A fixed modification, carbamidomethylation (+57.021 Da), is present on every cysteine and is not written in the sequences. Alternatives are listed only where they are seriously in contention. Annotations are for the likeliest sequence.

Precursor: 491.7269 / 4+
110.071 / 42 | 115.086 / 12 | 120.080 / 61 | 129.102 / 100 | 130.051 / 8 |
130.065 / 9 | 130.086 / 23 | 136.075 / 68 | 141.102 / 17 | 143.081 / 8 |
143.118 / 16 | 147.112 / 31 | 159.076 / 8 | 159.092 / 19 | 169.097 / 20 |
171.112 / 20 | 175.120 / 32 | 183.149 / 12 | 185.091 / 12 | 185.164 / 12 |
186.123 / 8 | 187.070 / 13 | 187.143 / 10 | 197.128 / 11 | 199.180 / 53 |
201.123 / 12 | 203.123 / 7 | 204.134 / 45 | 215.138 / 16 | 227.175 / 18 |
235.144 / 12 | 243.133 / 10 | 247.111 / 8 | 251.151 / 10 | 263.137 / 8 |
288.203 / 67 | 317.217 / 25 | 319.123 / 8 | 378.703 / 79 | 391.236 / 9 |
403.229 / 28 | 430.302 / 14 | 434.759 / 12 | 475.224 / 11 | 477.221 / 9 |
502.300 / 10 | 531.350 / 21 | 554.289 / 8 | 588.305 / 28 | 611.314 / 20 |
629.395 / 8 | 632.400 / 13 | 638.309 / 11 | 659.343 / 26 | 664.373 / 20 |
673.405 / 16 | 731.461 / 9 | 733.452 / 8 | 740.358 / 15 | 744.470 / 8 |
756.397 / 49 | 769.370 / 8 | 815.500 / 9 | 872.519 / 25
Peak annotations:
- y(1) +R, 175.120
- y(2) +L, 288.203
- y(3) +D, 403.229
- y(4) +V, 502.300
- H immonium, 110.071
- W immonium, 159.092
Best match: M(ox)ETWVHM(ox)KEEEVDLR (confidence 90%)
Mods: oxidation on M1 and oxidation on M7
Chemical formula: C83H130N22O29S2
Monoisotopic mass: 1962.8815 Da
Matched intensity: 15%
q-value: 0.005
Precursor neutral mass: 1962.878 Da
Residues whose order the peaks leave open: M1-E11
Likely interfering peptide: KYVYGETTTLIGK [z=3] - y(1) 147.112, y(2) 204.134, y(3) 317.217, b(3) 391.236, y(4) 430.302, y(5) 531.350, b(5) 611.314, y(6) 632.400, b(6) 740.358

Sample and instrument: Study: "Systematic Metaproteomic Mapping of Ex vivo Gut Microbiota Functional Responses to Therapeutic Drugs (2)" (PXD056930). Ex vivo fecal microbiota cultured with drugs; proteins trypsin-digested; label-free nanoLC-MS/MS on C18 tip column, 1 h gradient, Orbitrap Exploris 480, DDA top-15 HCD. Protease for the digest: trypsin. Spectra were recorded on Orbitrap Exploris 480 using HCD fragmentation.